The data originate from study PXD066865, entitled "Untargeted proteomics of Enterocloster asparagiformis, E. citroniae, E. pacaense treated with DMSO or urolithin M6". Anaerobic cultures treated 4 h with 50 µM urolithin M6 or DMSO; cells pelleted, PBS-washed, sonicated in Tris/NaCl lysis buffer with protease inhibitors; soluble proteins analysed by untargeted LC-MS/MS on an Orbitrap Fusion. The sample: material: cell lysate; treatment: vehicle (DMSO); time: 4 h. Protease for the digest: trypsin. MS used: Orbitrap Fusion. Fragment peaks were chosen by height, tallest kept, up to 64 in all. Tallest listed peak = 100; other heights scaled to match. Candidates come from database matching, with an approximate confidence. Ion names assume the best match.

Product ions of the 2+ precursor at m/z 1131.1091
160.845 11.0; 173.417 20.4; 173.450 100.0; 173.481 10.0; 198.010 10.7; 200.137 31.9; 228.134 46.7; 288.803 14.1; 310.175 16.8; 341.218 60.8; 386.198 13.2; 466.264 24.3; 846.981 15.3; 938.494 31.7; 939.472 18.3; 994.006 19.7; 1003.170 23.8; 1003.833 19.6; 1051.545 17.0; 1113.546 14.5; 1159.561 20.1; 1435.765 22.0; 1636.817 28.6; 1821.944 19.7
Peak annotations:
| m/z | ion |
|---|---|
| 310.175 | y2 +YK |
| 466.264 | y4 +GV |
| 938.494 | y9 |
| 1435.765 | y14 |
| 1821.944 | y19 |
| 228.134 | b2 +NI |
| 341.218 | b3 +I |
| 200.137 | a2 |
Best hit: NIIVGQSGGPTSVINSSLAGVYK
Conf.: probable
Runners-up: nothing close
Matched intensity: 42% | Cleavages seen: 7 of 22 | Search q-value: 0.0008 | Neutral mass: 2260.204 Da